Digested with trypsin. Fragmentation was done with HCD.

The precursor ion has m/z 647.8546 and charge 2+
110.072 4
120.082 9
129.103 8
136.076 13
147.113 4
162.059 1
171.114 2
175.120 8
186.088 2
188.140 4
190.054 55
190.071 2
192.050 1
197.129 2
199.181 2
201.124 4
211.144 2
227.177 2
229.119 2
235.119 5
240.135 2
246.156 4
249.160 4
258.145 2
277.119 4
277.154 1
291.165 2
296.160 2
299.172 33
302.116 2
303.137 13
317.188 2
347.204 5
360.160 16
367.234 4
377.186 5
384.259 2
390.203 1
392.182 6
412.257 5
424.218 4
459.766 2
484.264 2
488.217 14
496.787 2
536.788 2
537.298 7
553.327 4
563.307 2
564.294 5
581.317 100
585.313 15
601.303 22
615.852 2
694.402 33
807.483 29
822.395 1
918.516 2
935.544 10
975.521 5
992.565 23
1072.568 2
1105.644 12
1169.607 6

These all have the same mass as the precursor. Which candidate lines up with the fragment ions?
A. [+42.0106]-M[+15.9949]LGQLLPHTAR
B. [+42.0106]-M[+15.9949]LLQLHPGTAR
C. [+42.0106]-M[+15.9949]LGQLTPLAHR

It is A, [+42.0106]-M[+15.9949]LGQLLPHTAR.

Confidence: near certain
Peaks accounted for: y1 = 175.120, y2 = 246.156, y3 = 347.204, y4 = 484.264, y5 = 581.317, y5++ = 291.165, y6 = 694.402, y7 = 807.483, y8 = 935.544, y9 = 992.565, y9++ = 496.787, y10 = 1105.644, y10++ = 553.327, b1 = 190.054, b2 = 303.137, b3 = 360.160, b4 = 488.217, b5 = 601.303, y5-H2O = 563.307, y5-NH3 = 564.294, y8-NH3 = 918.516, y8-NH3++ = 459.766, b3-CH4SO = 296.160, b4-CH4SO = 424.218, a1 = 162.059, p-CH4SO++ = 615.852, internal-LG = 171.114, internal-GQ = 186.088, internal-LL-CO = 199.181, internal-LP = 211.144, internal-LL = 227.177, internal-PH = 235.119, internal-LGQ = 299.172, internal-LGQL = 412.257, imm(H) = 110.072